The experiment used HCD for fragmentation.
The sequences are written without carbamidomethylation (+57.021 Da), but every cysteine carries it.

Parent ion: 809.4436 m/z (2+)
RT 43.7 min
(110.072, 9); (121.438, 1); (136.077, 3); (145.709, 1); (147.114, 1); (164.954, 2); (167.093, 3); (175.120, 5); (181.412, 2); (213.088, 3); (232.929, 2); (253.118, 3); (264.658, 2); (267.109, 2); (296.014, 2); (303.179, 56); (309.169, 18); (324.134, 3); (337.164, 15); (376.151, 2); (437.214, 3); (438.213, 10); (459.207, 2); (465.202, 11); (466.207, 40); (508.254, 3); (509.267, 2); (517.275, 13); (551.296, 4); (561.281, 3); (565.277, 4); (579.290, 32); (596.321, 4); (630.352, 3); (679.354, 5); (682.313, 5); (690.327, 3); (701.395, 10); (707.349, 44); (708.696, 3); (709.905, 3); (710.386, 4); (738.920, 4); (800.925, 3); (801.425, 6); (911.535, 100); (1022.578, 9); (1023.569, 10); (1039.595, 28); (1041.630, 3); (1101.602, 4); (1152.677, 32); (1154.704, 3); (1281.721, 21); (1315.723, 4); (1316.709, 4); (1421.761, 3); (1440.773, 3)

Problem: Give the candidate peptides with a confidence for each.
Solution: AAGHELQPLAIVDQR [high]

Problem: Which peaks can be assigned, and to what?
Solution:
| m/z | ion |
|---|---|
| 110.07 | immonium H |
| 175.12 | y1 |
| 267.11 | int(HE) |
| 303.18 | y2 |
| 309.17 | a4 |
| 324.13 | int(GHE) |
| 337.16 | b4 |
| 437.21 | int(GHEL) |
| 438.21 | a5 |
| 466.21 | b5 |
| 508.25 | int(HELQ) |
| 517.28 | y4 |
| 551.30 | a6 |
| 561.28 | b6-H2O |
| 579.29 | b6 |
| 679.35 | a7 |
| 690.33 | b7-NH3 |
| 701.40 | y6 |
| 707.35 | b7 |
| 800.93 | prec-NH3^2 |
| 801.43 | prec-NH3^2 isotope |
| 911.54 | y8 |
| 1022.58 | y9-NH3 |
| 1039.60 | y9 |
| 1101.60 | b11 |
| 1152.68 | y10 |
| 1281.72 | y11 |